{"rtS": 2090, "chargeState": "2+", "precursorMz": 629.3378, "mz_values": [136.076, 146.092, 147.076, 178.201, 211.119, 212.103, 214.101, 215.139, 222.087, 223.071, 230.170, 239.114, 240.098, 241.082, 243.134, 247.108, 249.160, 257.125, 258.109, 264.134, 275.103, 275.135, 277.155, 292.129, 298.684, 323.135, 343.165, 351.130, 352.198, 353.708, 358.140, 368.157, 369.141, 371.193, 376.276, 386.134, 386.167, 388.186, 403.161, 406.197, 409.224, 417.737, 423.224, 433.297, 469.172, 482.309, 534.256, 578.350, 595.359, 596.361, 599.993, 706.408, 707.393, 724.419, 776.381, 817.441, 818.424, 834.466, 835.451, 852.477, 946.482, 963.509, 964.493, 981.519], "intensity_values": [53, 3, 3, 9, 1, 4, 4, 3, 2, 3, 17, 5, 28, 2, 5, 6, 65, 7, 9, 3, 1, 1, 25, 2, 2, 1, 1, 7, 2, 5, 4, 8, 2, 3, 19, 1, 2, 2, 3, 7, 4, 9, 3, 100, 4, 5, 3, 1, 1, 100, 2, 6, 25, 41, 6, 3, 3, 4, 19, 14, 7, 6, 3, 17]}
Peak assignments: 596.361 is y(3); 433.297 is y(2); 249.160 is a(2); 136.076 is immonium Y; 724.419 is y(4); 240.098 is int(EQ-H2O); 707.393 is y(4)-NH3; 277.155 is b(2); 376.276 is y(1); 835.451 is y(5)-NH3; 230.170 is intact tag; 981.519 is y(6); 852.477 is y(5); 258.109 is int(EQ); 368.157 is int(EQQ-H2O); 257.125 is int(QQ); 406.197 is b(3); 963.509 is y(6)-H2O; 706.408 is y(4)-H2O; 243.134 is int(LE); 215.139 is int(LE-CO); 371.193 is int(LEQ); 534.256 is b(4); 964.493 is y(6)-NH3; 264.134 is int(QY-CO); 386.167 is int(EQQ); 292.129 is int(QY); 388.186 is b(3)-H2O; 578.350 is y(3)-H2O
Plausible peptides:
#1 YLEQQYGK(tmt) (0.99)
PTMs: a TMT 6/10/11-plex tag on K8
Formula: C55[13C]4H89N12[15N]O17
Intensity explained: 83%
Bond coverage: 6 of 7
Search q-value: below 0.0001
Observed mass: 1256.661 Da
Residues whose order the peaks leave open: Y1-L2

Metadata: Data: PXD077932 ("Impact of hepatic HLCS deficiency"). Species: Mus musculus. Proteins were digested with trypsin. Which instrument and fragmentation? Orbitrap Fusion Lumos and HCD.